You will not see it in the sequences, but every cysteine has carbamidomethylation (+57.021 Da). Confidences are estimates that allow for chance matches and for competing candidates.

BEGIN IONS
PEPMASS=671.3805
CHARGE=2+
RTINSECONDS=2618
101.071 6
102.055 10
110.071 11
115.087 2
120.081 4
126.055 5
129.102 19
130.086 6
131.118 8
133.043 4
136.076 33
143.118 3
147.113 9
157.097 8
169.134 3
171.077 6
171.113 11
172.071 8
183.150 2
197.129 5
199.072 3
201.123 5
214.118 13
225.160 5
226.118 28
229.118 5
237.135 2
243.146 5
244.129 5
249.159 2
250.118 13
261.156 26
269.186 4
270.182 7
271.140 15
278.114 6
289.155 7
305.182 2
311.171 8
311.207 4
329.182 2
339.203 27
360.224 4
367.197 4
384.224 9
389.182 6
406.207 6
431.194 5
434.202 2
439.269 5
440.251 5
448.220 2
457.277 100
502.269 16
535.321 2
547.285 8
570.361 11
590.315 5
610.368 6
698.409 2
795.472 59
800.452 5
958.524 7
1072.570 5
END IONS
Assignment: LGVNYPQIPVNK
Confidence: very strong
Alternative assignments: none
Modifications: none; Elemental formula: C62H100N16O17; Theoretical neutral mass: 1340.7452 Da; From protein: Catalase (katA, P77872); Species: Helicobacter pylori; Neutral mass: 1340.746 Da; Order not fixed by the main ion series: L1-G2, P6-Q7
Assigned peaks: 101.07 = immonium Q, 129.10 = y1-18, 130.09 = y1-17, 136.08 = immonium Y, 143.12 = a2, 147.11 = y1, 157.10 = internal-GV, 169.13 = internal-PV-28, 171.11 = b2, 197.13 = internal-PV, 214.12 = internal-VN, 226.12 = internal-PQ, 243.15 = y2-18, 244.13 = y2-17, 250.12 = internal-NY-28, 261.16 = y2, 270.18 = b3, 271.14 = internal-GVN, 278.11 = internal-NY, 311.17 = internal-PVN, 339.20 = internal-PQI, 360.22 = y3, 367.20 = b4-17, 384.22 = b4, 389.18 = internal-YPQ, 434.20 = internal-GVNY, 439.27 = y4-18, 440.25 = y4-17, 457.28 = y4, 502.27 = internal-YPQI, 535.32 = internal-PQIPV, 547.29 = b5, 570.36 = y5, 795.47 = y7, 1072.57 = y9

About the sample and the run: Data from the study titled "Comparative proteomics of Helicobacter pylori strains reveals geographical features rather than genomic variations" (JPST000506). Conditions of this sample: organism: Helicobacter pylori. Digestion: trypsin.